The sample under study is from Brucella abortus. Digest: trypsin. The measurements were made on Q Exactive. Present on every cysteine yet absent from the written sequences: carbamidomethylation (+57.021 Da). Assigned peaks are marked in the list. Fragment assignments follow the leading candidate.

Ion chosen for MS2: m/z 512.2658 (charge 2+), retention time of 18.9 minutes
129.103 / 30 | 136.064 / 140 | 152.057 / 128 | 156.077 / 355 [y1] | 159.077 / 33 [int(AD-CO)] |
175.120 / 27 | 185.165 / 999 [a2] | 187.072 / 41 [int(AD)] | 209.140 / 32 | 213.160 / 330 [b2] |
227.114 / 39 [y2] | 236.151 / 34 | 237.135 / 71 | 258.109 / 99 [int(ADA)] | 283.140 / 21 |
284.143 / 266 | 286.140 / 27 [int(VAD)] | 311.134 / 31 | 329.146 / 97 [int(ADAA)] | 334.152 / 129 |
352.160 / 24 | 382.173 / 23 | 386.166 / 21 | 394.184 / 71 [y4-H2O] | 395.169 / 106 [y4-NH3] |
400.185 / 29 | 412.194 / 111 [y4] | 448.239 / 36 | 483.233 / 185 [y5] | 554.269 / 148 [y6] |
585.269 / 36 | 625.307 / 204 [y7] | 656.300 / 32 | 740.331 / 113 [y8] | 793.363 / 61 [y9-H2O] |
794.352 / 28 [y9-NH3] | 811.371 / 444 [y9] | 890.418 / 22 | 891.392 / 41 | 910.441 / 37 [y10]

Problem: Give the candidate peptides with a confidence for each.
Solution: LVADAAAQGAH
Probability: 0.99
Other contenders: none found